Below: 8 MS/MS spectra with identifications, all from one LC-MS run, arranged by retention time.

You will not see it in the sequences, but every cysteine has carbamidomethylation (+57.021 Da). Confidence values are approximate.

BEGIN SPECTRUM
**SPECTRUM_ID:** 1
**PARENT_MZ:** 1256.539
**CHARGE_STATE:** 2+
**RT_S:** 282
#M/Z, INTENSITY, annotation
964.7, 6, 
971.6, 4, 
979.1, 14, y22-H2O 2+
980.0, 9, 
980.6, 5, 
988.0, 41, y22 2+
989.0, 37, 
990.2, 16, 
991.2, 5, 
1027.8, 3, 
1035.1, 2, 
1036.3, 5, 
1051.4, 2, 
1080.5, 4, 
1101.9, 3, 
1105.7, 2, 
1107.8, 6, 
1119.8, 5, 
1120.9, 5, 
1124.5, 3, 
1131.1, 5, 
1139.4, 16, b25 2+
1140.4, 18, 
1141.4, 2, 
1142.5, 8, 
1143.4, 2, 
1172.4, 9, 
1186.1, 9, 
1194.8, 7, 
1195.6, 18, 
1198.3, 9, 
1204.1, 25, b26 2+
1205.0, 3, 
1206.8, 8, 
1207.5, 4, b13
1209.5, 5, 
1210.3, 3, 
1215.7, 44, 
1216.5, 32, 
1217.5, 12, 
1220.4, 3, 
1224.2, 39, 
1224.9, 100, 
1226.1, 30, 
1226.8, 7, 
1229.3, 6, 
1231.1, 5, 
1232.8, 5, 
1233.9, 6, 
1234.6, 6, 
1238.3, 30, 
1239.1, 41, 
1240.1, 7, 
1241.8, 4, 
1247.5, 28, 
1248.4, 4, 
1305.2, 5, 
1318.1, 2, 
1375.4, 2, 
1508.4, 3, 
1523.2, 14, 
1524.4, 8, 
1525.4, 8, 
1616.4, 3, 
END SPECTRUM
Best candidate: M[Oxidation]TSSDRPGAGGSSGGSDRPGGSGSRES (90%)
Elemental formula: C93H154N36O44S

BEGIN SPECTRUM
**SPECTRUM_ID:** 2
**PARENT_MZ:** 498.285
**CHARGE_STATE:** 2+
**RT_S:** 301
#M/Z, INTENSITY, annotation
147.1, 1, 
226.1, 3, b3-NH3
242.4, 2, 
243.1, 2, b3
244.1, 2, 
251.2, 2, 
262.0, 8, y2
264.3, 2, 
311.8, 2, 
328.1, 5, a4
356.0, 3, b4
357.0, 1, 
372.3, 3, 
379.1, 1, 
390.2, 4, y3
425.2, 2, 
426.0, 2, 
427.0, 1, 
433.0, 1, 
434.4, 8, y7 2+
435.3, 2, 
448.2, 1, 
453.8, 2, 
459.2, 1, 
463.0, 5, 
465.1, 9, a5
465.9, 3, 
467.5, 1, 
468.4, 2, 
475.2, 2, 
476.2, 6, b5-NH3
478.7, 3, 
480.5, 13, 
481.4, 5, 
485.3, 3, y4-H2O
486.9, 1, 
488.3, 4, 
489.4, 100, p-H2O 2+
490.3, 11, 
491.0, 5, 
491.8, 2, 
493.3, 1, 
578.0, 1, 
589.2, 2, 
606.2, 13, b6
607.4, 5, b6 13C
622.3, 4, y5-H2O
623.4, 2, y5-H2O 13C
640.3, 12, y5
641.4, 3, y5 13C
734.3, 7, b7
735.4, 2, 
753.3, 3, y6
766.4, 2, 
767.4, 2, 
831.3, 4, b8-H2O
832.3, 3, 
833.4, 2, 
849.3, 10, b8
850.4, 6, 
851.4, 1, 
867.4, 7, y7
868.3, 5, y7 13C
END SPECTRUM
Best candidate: AGNIHLKDK (99%)
Elemental formula: C43H74N14O13

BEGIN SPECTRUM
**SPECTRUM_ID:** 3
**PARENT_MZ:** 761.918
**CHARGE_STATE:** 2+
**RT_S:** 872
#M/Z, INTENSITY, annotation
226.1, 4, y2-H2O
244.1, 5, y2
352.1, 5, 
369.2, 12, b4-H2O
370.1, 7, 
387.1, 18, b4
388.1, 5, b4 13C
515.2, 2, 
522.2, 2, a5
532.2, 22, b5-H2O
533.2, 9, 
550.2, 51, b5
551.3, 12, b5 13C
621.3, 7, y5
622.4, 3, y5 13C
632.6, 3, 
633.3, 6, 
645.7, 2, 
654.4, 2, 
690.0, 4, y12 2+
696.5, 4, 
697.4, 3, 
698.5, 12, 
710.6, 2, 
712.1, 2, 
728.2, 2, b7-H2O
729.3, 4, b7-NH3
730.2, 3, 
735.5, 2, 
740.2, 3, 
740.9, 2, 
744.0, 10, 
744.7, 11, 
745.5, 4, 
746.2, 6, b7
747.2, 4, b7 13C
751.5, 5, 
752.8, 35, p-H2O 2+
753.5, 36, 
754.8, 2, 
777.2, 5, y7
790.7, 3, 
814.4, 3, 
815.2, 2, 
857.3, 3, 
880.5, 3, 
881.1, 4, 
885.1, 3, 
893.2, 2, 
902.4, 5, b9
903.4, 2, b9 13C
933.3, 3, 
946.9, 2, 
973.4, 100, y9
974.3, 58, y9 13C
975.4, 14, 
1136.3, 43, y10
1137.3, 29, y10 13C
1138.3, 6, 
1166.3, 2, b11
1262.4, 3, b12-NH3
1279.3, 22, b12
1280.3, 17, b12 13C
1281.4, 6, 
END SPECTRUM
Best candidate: GSNKYPVGVYTLPK (99%)
Elemental formula: C71H111N17O20

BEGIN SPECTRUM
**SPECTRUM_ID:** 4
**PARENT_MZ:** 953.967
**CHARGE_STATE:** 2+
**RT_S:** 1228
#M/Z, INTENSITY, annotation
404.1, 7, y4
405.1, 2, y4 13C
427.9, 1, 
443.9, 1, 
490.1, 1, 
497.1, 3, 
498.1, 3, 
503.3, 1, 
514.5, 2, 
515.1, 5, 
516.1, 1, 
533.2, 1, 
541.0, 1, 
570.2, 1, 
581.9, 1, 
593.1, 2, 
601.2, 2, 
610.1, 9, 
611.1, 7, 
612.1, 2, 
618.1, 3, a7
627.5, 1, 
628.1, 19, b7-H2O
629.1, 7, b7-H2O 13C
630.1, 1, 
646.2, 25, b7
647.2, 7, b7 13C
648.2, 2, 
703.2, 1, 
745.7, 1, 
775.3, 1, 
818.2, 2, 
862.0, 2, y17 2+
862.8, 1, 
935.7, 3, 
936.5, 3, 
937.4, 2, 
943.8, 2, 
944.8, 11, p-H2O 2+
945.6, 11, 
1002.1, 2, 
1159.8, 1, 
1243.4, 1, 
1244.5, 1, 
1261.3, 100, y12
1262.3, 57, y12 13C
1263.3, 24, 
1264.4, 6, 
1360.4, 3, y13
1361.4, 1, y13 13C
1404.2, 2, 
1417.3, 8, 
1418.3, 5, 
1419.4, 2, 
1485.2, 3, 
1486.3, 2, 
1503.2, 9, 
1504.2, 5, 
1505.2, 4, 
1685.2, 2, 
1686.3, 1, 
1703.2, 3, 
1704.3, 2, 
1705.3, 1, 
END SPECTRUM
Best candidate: ALSSMGVPDSQMEAVSLGK (99%)
Elemental formula: C79H135N21O29S2

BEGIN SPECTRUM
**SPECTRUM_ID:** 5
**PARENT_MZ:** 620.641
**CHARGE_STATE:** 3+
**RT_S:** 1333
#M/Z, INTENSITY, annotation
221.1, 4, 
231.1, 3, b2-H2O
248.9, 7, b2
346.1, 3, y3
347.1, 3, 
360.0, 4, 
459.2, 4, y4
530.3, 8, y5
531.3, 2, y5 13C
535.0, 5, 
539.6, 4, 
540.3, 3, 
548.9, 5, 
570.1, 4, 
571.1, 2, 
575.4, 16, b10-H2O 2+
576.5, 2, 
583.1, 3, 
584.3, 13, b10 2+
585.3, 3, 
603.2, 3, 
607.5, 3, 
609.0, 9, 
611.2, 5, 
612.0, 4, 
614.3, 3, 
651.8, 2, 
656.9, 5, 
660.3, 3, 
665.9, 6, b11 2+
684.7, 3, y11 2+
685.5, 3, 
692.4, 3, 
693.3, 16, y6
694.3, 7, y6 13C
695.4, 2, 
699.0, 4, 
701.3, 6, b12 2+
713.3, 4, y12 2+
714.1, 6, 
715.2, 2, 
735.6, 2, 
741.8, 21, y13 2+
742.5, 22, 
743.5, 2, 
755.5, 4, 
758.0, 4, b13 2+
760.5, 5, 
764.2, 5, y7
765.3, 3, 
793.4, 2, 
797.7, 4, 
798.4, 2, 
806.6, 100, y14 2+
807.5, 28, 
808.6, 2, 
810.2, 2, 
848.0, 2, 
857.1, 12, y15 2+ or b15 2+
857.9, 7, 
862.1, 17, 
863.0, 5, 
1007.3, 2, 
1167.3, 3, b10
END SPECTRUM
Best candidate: FTEGGFRDWAYALAQK (99%)
Elemental formula: C87H122N22O24

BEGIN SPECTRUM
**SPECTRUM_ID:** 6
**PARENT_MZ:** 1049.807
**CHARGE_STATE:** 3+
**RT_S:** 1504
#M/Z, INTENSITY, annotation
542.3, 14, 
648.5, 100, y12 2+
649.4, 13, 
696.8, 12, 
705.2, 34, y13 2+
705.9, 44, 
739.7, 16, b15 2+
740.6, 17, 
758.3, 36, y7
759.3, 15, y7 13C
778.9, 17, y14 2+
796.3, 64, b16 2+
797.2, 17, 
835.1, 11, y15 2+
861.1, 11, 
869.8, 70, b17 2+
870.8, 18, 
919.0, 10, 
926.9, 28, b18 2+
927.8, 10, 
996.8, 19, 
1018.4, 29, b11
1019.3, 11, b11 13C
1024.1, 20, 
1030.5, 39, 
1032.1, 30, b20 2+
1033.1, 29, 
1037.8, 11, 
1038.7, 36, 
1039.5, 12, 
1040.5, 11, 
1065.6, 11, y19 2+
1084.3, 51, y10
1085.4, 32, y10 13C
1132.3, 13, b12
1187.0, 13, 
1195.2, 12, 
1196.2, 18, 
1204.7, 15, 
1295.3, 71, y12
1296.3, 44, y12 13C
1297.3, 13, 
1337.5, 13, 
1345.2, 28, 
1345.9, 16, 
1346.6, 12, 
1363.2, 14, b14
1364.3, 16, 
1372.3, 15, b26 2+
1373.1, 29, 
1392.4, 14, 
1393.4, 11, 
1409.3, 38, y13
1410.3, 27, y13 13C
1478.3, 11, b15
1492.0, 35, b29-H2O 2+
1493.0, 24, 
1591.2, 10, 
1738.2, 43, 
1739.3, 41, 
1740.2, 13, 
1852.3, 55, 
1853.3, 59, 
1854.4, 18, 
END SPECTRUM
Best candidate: CPNGIGAAGGYNCADLFNPNPNDPWAGSIK (90%)
Elemental formula: C136H199N39O44S2

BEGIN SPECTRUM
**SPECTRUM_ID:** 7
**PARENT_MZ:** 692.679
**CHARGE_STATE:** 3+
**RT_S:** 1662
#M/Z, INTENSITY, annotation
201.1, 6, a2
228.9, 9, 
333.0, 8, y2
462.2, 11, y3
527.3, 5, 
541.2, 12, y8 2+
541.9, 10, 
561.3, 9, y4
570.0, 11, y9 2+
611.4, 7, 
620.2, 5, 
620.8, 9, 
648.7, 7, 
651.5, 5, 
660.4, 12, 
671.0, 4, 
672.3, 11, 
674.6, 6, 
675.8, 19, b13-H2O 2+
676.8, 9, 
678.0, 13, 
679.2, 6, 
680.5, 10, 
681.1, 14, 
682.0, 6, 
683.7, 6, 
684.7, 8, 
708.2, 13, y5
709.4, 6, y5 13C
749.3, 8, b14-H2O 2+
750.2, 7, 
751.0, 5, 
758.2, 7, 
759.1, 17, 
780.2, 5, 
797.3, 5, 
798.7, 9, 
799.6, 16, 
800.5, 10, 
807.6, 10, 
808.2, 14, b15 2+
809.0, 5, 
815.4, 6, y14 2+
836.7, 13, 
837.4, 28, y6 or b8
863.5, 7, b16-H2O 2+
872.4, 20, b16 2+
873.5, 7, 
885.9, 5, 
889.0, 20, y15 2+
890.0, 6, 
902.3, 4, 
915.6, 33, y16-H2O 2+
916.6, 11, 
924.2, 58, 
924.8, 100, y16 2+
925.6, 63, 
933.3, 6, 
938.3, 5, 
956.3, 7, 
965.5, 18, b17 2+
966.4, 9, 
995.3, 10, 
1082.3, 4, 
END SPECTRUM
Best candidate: DIAFHPVGTGPFEFVEWK (99%)
Elemental formula: C101H138N22O26

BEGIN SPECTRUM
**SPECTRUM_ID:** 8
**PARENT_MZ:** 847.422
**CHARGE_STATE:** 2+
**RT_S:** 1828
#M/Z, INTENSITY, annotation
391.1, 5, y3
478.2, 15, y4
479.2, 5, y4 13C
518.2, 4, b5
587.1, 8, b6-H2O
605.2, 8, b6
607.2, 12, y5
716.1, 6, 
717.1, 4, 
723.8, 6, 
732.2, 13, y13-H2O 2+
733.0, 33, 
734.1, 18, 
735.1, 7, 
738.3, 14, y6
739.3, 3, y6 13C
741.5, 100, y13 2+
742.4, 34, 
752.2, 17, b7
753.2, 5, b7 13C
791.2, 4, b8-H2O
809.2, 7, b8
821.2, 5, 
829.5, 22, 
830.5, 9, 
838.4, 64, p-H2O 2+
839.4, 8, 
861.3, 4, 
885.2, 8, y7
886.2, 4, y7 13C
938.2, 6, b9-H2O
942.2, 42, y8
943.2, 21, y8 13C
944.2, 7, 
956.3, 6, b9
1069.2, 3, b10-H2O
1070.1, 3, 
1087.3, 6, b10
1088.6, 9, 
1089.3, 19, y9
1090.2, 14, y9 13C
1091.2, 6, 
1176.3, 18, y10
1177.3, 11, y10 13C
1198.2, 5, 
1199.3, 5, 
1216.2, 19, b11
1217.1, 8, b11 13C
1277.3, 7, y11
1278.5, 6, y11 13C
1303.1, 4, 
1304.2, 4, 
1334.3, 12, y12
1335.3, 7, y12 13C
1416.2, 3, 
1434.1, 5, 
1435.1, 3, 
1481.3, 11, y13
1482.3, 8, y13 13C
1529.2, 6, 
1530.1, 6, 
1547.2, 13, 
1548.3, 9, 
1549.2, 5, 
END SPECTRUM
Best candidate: VIFGTSFGFMESMLK (99%)
Elemental formula: C79H120N16O21S2

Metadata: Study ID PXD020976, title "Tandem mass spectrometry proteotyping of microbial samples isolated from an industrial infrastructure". Microbial isolates from water of two industrial radionuclide storage pools were cultured and identified by tandem mass spectrometry proteotyping (phylopeptidomics). Each isolate proteome was analysed to determine its taxonomy, with no experimental comparison between conditions. Cell pellets lysed in LDS buffer with bead-beating, short SDS-PAGE migration, in-gel trypsin digestion, nanoLC C18 gradient, LTQ-Orbitrap XL MS/MS. Peptides were produced with trypsin as the protease. Expect fragment mass errors of up to 0.5 m/z.